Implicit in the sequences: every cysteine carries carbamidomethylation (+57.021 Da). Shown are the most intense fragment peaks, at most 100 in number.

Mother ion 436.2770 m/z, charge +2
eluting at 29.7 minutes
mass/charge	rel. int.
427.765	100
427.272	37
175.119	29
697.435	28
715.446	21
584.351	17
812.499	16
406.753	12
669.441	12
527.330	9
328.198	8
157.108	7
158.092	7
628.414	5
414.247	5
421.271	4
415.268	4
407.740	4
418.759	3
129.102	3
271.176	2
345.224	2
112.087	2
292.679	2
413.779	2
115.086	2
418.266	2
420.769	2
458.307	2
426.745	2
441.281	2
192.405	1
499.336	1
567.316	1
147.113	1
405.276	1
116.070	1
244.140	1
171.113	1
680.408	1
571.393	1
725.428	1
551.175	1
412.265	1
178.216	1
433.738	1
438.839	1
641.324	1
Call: RSGLLGLR - 99%
Formula: C37H70N14O10 | Theoretical neutral mass: 870.5399 Da | Explained intensity: 82% | Bond coverage: 7 of 7 | Stretches of unproven order: none
Ions assigned:
| m/z | ion |
|---|---|
| 427.765 | precursor-NH3++ |
| 427.272 | precursor-H2O++ |
| 175.119 | y1 |
| 697.435 | b7 |
| 715.446 | y7 |
| 584.351 | b6 |
| 669.441 | a7 |
| 527.330 | b5 |
| 328.198 | y3-NH3 |
| 157.108 | y1-H2O |
| 158.092 | y1-NH3 |
| 628.414 | y6 |
| 414.247 | b4 |
| 271.176 | y2-NH3 |
| 345.224 | y3 |
| 112.087 | R-NH3 immonium |
| 292.679 | b6++ |
| 458.307 | y4 |
| 441.281 | y4-NH3 |
| 499.336 | a5 |
| 244.140 | b2 |
| 171.113 | int(GL) |
| 680.408 | b7-NH3 |
| 571.393 | y5 |

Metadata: Experimental condition: run type: standard. Fragmentation method: HCD. Origin: chemical peptide synthesis.